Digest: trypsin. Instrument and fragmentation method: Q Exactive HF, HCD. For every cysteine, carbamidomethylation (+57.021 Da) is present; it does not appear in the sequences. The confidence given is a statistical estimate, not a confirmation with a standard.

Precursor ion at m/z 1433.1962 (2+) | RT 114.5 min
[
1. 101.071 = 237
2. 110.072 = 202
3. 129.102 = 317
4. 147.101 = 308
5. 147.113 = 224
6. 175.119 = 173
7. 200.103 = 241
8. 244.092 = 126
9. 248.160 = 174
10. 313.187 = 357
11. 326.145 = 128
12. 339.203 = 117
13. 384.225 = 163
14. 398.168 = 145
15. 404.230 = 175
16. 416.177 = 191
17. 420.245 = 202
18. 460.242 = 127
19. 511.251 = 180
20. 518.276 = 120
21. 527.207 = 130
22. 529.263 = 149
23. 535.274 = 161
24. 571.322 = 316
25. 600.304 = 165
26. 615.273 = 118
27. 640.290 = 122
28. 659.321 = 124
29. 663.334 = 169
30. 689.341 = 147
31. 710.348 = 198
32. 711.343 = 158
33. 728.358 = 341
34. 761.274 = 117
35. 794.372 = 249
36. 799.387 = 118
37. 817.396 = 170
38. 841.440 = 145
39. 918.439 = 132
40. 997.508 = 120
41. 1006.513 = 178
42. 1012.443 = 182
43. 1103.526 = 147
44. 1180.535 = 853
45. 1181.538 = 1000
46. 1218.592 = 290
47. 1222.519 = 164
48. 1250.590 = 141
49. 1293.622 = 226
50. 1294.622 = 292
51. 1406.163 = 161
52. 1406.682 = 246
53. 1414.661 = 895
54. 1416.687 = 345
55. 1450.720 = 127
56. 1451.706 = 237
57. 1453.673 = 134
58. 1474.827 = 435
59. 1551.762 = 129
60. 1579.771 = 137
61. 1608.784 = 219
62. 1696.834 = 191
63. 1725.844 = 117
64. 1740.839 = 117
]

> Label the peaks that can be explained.
* 147.113 = y1
* 248.160 = y2
* 420.245 = y4
* 535.274 = y5
* 663.334 = y6
* 794.372 = y7
* 1012.443 = y9
* 1180.535 = y11
* 1293.622 = y12
* 313.187 = b3
* 384.225 = b4
* 600.304 = b6
* 728.358 = b8
* 841.440 = b9
* 1416.687 = b16
* 129.102 = y1-H2O
* 640.290 = b7-NH3
* 710.348 = b8-H2O
* 244.092 = internal DGA
* 416.177 = internal QATD
* 101.071 = Imm-Q
* 1181.538 = y11 M+1
* 1294.622 = y12 M+1

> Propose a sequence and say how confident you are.
1. IAQATDGALASGAMGTGVLPASMMQDTATK, near certain